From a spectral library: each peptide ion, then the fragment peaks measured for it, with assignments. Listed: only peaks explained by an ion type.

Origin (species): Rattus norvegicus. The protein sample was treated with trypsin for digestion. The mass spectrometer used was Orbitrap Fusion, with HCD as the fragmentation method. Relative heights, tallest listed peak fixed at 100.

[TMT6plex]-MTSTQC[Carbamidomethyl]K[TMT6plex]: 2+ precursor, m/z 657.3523
mass 230.17, h 100, id whole tag
mass 333.22, h 19, id a1
mass 361.21, h 23, id b1
mass 376.28, h 17, id y1
mass 434.26, h 8, id a2
mass 462.26, h 14, id b2
mass 521.30, h 6, id a3
mass 536.31, h 21, id y2
mass 549.29, h 13, id b3
mass 648.35, h 6, id p-18(2+)
mass 650.34, h 11, id b4
mass 664.37, h 14, id y3
mass 750.40, h 5, id a5
mass 765.41, h 13, id y4
mass 778.40, h 14, id b5
mass 852.44, h 12, id y5
mass 910.43, h 8, id a6
mass 938.43, h 6, id b6
mass 953.49, h 21, id y6
Confidence: near certain

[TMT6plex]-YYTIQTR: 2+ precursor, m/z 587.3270
mass 136.08, h 21, id imm(Y)
mass 158.09, h 18, id y1-17
mass 175.12, h 30, id y1
mass 230.17, h 100, id whole tag
mass 259.14, h 11, id y2-17
mass 265.12, h 7, id int(YT)
mass 276.17, h 7, id y2
mass 365.24, h 15, id a1
mass 387.20, h 8, id y3-17
mass 393.23, h 27, id b1
mass 517.31, h 6, id y4
mass 528.30, h 8, id a2
mass 556.30, h 34, id b2
mass 618.36, h 9, id y5
mass 629.35, h 10, id a3
mass 639.33, h 16, id b3-18
mass 657.35, h 59, id b3
mass 742.43, h 7, id a4
mass 770.43, h 15, id b4
mass 781.42, h 18, id y6
mass 898.49, h 8, id b5
Confidence: near certain

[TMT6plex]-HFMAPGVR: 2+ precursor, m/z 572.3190
mass 155.08, h 14, id int(PG)
mass 158.09, h 12, id y1-17
mass 175.12, h 33, id y1
mass 230.17, h 100, id whole tag
mass 254.15, h 13, id int(PGV)
mass 339.23, h 21, id a1
mass 358.69, h 8, id b4(2+)
mass 367.23, h 48, id b1
mass 411.24, h 51, id y4-17
mass 428.26, h 26, id y4
mass 482.27, h 8, id y5-17
mass 486.30, h 10, id a2
mass 499.30, h 13, id y5
mass 514.30, h 41, id b2
mass 617.34, h 8, id a3
mass 630.34, h 17, id y6
mass 645.34, h 36, id b3
mass 688.38, h 7, id a4
mass 716.38, h 34, id b4
mass 777.41, h 41, id y7
mass 870.45, h 10, id b6
Confidence: near certain

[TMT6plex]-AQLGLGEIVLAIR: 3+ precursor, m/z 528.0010
mass 158.09, h 4, id y1-17
mass 175.12, h 22, id y1
mass 185.16, h 10, id int(IV-28)
mass 187.07, h 11, id int(GE)
mass 213.16, h 9, id int(IV)
mass 230.17, h 20, id whole tag
mass 242.15, h 4, id int(QL)
mass 271.18, h 13, id y2-17
mass 284.20, h 7, id int(LGL)
mass 288.20, h 7, id y2
mass 300.16, h 8, id int(LGE)
mass 301.21, h 14, id b1
mass 342.21, h 9, id y3-17
mass 359.24, h 25, id y3
mass 401.27, h 5, id a2
mass 429.27, h 57, id b2
mass 472.32, h 49, id y4
mass 514.36, h 8, id a3
mass 542.35, h 20, id b3
mass 571.39, h 65, id y5
mass 599.37, h 100, id b4
mass 684.48, h 34, id y6
mass 712.46, h 21, id b5
mass 769.48, h 30, id b6
mass 813.52, h 8, id y7
mass 870.54, h 35, id y8
mass 898.52, h 47, id b7
mass 1011.60, h 5, id b8
Confidence: near certain

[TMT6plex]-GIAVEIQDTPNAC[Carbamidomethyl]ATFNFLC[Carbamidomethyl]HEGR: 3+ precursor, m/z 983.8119
mass 120.08, h 6, id imm(F)
mass 175.12, h 6, id y1
mass 184.11, h 5, id int(PN-28)
mass 212.10, h 24, id int(PN)
mass 230.17, h 16, id whole tag
mass 232.14, h 13, id y2
mass 244.09, h 7, id int(QD)
mass 262.12, h 6, id int(FN)
mass 267.11, h 7, id int(HE)
mass 283.14, h 17, id int(PNA)
mass 287.19, h 12, id b1
mass 298.10, h 9, id int(C[Carbamidomethyl]H)
mass 361.18, h 6, id y3
mass 372.28, h 12, id a2
mass 400.28, h 25, id b2
mass 427.14, h 4, id int(C[Carbamidomethyl]HE)
mass 443.32, h 7, id a3
mass 471.31, h 53, id b3
mass 481.21, h 5, id y4-17
mass 498.24, h 9, id y4
mass 542.39, h 11, id a4
mass 570.38, h 48, id b4
mass 658.27, h 12, id y5
mass 671.43, h 14, id a5
mass 699.42, h 100, id b5
mass 771.36, h 8, id y6
mass 784.51, h 4, id a6
mass 812.51, h 21, id b6
mass 918.43, h 8, id y7
mass 940.57, h 8, id b7
mass 1032.47, h 8, id y8
mass 1055.59, h 22, id b8
mass 1156.64, h 6, id b9
mass 1179.54, h 8, id y9
mass 1280.58, h 6, id y10
mass 1351.62, h 6, id y11
Confidence: near certain

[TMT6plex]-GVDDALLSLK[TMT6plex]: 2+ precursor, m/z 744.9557
mass 230.17, h 73, id whole tag
mass 259.20, h 5, id a1
mass 287.19, h 20, id b1
mass 302.10, h 5, id int(DDA)
mass 358.27, h 17, id a2
mass 376.28, h 43, id y1
mass 386.26, h 13, id b2
mass 415.18, h 4, id int(DDAL)
mass 489.36, h 19, id y2
mass 501.29, h 41, id b3
mass 576.39, h 37, id y3
mass 616.31, h 100, id b4
mass 659.36, h 7, id a5
mass 687.35, h 54, id b5
mass 689.48, h 25, id y4
mass 735.95, h 4, id p-18(2+)
mass 772.44, h 21, id a6
mass 800.44, h 56, id b6
mass 802.56, h 12, id y5
mass 873.60, h 19, id y6
mass 885.52, h 6, id a7
mass 913.52, h 29, id b7
mass 982.54, h 16, id b8-18
mass 988.62, h 13, id y7
mass 1000.55, h 18, id b8
mass 1095.62, h 6, id b9-18
mass 1103.65, h 5, id y8
mass 1113.64, h 5, id b9
Confidence: near certain